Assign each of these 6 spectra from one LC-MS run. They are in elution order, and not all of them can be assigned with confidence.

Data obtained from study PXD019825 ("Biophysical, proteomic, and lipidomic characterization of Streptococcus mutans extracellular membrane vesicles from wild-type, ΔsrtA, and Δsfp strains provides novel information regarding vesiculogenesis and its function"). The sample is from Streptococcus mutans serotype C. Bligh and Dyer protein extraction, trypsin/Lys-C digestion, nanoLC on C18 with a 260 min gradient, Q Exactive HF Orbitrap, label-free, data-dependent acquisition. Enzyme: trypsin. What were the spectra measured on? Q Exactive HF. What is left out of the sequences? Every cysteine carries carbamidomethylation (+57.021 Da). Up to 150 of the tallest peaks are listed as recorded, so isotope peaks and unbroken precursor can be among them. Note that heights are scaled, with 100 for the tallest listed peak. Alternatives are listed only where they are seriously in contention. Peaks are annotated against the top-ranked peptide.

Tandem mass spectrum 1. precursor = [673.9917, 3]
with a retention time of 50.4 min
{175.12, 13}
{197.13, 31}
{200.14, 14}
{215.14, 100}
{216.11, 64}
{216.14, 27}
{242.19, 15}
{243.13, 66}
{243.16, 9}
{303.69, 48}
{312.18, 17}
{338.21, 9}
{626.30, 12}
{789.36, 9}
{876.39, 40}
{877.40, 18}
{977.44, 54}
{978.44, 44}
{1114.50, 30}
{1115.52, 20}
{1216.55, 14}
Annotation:
| m/z | ion |
|---|---|
| 175.12 | y1 |
| 215.14 | a2 |
| 243.13 | b2 |
| 312.18 | y2 |
| 338.21 | b3-18 |
| 626.30 | y5 |
| 789.36 | y6 |
| 876.39 | y7 |
| 877.40 | y7 isotope |
| 977.44 | y8 |
| 978.44 | y8 isotope |
| 1114.50 | y9 |
Proposed peptide: ELLETAFTHTSYANEHR picked at isotope +1 [99%]
Molecular formula: C88H131N25O30
Bond coverage: 8 of 16
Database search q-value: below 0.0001
Neutral mass: 2018.953 Da (M+1 peak)
Residues the ladder does not order: E1-L2, L3-T8, A13-E15

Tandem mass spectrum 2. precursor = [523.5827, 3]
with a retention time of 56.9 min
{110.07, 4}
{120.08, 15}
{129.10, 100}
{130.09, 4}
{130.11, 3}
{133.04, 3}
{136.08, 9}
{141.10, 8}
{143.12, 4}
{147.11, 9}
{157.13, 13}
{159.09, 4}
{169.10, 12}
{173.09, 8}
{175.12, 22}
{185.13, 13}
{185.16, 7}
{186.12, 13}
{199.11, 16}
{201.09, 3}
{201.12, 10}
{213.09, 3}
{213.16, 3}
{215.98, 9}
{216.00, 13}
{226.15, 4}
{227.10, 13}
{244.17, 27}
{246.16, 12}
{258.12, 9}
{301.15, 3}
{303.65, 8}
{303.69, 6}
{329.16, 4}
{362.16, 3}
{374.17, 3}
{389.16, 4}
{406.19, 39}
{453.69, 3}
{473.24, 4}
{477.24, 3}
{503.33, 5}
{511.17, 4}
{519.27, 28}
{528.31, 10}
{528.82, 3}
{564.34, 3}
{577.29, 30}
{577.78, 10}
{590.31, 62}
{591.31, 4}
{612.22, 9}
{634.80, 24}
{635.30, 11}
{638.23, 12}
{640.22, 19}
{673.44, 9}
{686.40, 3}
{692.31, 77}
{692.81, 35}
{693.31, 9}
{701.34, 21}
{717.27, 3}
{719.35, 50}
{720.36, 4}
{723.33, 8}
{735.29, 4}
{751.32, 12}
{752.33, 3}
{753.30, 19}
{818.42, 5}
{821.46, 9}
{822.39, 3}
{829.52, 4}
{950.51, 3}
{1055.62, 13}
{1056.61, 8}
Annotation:
| m/z | ion |
|---|---|
| 133.04 | Imm-C(cam) |
| 157.13 | int AL-28 |
| 169.10 | b2-17 |
| 173.09 | int EA-28 |
| 175.12 | y1 |
| 185.13 | int AL |
| 185.16 | int LV-28 |
| 186.12 | b2 |
| 201.09 | int EA |
| 213.16 | int LV |
| 246.16 | y2 |
| 301.15 | b3 |
| 389.16 | y3-17 |
| 406.19 | y3 |
| 519.27 | y4 |
| 577.29 | y10^2 |
| 577.78 | y10^2 isotope |
| 590.31 | y5 |
| 591.31 | y5 isotope |
| 634.80 | y11^2 |
| 635.30 | y11^2 isotope |
| 638.23 | b6 |
| 692.31 | y12^2 |
| 692.81 | y12^2 isotope |
| 693.31 | y12^2 2nd isotope |
| 701.34 | y6-18 |
| 719.35 | y6 |
| 720.36 | y6 isotope |
| 723.33 | a7 |
| 751.32 | b7 |
| 752.33 | b7 isotope |
| 818.42 | y7 |
Proposed peptide: GKDDAELVEALCAR with a sodium ion in place of a proton (+21.982 Da); the site is not settled [90%]
Neutral mass: 1567.726 Da

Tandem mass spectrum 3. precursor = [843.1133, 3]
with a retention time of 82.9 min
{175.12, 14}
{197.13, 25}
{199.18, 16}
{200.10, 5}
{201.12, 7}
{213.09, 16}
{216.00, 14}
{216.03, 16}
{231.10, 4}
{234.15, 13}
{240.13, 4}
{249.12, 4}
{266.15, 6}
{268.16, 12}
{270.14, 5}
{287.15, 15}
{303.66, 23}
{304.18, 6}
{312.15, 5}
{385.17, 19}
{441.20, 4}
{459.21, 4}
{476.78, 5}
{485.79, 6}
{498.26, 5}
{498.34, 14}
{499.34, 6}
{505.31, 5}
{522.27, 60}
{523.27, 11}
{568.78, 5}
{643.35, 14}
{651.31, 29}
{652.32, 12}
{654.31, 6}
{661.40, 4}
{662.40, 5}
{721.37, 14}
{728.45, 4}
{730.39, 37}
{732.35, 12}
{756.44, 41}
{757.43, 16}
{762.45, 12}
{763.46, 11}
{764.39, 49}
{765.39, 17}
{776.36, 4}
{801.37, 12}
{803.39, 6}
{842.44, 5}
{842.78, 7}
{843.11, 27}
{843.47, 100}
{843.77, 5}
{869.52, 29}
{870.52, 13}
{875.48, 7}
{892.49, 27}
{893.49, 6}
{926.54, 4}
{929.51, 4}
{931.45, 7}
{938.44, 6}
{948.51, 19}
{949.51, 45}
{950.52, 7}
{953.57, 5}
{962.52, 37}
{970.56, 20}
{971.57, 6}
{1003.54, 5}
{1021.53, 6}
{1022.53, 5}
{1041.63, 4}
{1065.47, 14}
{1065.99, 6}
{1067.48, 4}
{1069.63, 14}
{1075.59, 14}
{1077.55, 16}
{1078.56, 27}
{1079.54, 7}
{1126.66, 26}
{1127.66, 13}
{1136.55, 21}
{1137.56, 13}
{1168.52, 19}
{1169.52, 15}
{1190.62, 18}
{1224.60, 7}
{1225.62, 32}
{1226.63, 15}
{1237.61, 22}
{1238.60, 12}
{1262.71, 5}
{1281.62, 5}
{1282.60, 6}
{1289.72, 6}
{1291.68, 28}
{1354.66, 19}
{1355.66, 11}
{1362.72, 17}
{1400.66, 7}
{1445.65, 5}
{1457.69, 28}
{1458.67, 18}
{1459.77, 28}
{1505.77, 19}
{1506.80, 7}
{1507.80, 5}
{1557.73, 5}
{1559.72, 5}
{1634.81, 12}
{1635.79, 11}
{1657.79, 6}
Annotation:
| m/z | ion |
|---|---|
| 175.12 | y1 |
| 287.15 | b2-17 |
| 304.18 | b2 |
| 476.78 | b8-18^2 |
| 485.79 | b8^2 |
| 522.27 | y4 |
| 523.27 | y4 isotope |
| 568.78 | y9^2 |
| 643.35 | b5 |
| 651.31 | y5 |
| 652.32 | y5 isotope |
| 756.44 | b6 |
| 764.39 | y6 |
| 765.39 | y6 isotope |
| 842.78 | prec^3 |
| 843.11 | prec^3 isotope |
| 869.52 | b7 |
| 870.52 | b7 isotope |
| 875.48 | y7-17 |
| 892.49 | y7 |
| 893.49 | y7 isotope |
| 929.51 | b16-18^2 |
| 970.56 | b8 |
| 971.57 | b8 isotope |
| 1003.54 | y8-18 |
| 1021.53 | y8 |
| 1069.63 | b9 |
| 1126.66 | b10 |
| 1127.66 | b10 isotope |
| 1136.55 | y9 |
| 1137.56 | y9 isotope |
| 1237.61 | y10 |
| 1289.72 | b11 |
| 1400.66 | y11 |
| 1457.69 | y12 |
| 1505.77 | b13 |
| 1634.81 | b14 |
| 1657.79 | y14 |
Proposed peptide: FRPELLITVGYTDEKIEPSYR picked at isotope +1 [99%]
Molecular formula: C116H180N28O35
Bond coverage: 15 of 20
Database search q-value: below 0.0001
Neutral mass: 2526.318 Da (M+1 peak)
Residues the ladder does not order: F1-R2, P3-L5, P18-Y20

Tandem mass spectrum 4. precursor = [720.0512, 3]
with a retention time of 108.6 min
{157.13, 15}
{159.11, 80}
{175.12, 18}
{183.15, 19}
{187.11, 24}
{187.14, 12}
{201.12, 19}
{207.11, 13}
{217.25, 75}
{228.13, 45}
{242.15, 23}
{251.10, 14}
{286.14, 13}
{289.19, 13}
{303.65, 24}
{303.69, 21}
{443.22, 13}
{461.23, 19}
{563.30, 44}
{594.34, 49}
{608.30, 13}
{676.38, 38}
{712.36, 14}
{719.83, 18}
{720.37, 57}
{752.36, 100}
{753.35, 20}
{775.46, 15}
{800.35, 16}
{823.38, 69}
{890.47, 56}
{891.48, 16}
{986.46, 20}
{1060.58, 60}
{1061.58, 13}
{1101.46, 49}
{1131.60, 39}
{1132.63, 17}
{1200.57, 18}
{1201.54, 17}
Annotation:
| m/z | ion |
|---|---|
| 242.15 | int IAG |
| 286.14 | int GID |
| 443.22 | b4 |
| 563.30 | y5 |
| 676.38 | y6 |
| 775.46 | y7 |
| 800.35 | b8 |
| 890.47 | y8 |
| 891.48 | y8 isotope |
| 1060.58 | y10 |
| 1061.58 | y10 isotope |
| 1131.60 | y11 |
Proposed peptide: VNTQN(deam)GQGIIAGIDVISETVK picked at isotope +1 [75%] / VN(deam)TQNGQGIIAGIDVISETVK picked at isotope +1 [10%]
Neutral mass: 2157.132 Da (M+1 peak)

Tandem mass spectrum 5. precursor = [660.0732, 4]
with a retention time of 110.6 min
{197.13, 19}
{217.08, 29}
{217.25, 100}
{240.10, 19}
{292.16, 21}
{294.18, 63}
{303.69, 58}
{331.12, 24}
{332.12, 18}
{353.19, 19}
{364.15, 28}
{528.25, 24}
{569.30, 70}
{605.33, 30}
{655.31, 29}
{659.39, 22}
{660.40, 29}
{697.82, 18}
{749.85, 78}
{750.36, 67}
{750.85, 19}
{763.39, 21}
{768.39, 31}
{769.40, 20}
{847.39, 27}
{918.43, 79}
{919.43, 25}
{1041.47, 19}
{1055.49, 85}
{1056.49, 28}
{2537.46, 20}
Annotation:
| m/z | ion |
|---|---|
| 217.08 | int SE |
| 292.16 | b2 |
| 294.18 | y2 |
| 331.12 | int SQD |
| 364.15 | int SEF |
| 528.25 | y8^2 |
| 569.30 | y4 |
| 655.31 | b5 |
| 697.82 | y11-17^2 |
| 749.85 | y12^2 |
| 750.36 | y12^2 isotope |
| 750.85 | y12^2 2nd isotope |
| 768.39 | b6 |
| 847.39 | y6 |
| 918.43 | y7 |
| 919.43 | y7 isotope |
| 1055.49 | y8 |
| 1056.49 | y8 isotope |
Proposed peptide: YKSEFIEQLSQDLHAYDFQFK picked at isotope +1 [90%]
Molecular formula: C123H174N28O37
Bond coverage: 9 of 20
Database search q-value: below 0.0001
Neutral mass: 2636.264 Da (M+1 peak)
Residues the ladder does not order: Y1-K2, S3-F5, E7-L9, S10-L13, Y16-D17, F18-Q19, F20-K21

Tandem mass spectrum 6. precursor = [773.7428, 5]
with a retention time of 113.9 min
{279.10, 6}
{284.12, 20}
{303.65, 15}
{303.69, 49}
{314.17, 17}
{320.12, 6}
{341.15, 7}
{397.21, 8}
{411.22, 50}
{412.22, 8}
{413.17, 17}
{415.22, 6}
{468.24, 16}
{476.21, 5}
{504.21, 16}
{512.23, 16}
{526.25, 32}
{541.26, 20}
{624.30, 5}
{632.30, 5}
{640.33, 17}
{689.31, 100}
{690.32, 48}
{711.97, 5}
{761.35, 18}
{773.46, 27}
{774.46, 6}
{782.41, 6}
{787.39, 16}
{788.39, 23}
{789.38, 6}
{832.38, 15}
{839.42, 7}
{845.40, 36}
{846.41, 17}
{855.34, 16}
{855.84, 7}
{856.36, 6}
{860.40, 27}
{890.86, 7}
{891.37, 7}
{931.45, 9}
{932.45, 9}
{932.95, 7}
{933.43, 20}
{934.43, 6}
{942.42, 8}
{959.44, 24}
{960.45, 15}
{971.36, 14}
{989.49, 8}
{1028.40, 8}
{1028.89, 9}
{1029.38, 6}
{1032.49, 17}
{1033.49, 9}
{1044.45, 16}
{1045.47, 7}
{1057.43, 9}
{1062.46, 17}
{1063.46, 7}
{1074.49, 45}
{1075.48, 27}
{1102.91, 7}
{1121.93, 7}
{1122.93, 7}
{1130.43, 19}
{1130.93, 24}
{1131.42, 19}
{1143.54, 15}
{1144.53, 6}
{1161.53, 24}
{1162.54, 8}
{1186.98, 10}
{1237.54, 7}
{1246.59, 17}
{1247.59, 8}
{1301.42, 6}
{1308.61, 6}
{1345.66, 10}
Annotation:
| m/z | ion |
|---|---|
| 279.10 | int YD |
| 284.12 | int PGE |
| 314.17 | b3 |
| 320.12 | int GFD |
| 397.21 | b4-18 |
| 411.22 | y3 |
| 412.22 | y3 isotope |
| 413.17 | int PGEE |
| 415.22 | b4 |
| 468.24 | b5-18 |
| 512.23 | int PGEEV |
| 526.25 | y4 |
| 689.31 | y5 |
| 690.32 | y5 isotope |
| 788.39 | y6 |
| 845.40 | y7 |
| 846.41 | y7 isotope |
| 855.34 | y14^2 |
| 855.84 | y14^2 isotope |
| 890.86 | y15^2 |
| 891.37 | y15^2 isotope |
| 942.42 | y8-17 |
| 959.44 | y8 |
| 1028.40 | y17^2 |
| 1028.89 | y17^2 isotope |
| 1057.43 | y9-17 |
| 1074.49 | y9 |
| 1121.93 | y19-17^2 |
| 1130.43 | y19^2 |
| 1130.93 | y19^2 isotope |
| 1131.42 | y19^2 2nd isotope |
| 1186.98 | y20^2 |
| 1237.54 | y10 |
| 1246.59 | b12 |
| 1247.59 | b12 isotope |
| 1345.66 | b13 |
Proposed peptide: AIETAGYKPGEEVFLGFDCASSEFYDNGVYDYTK + a sodium ion in place of a proton (+21.982 Da) (site open) [90%]
Neutral mass: 3863.678 Da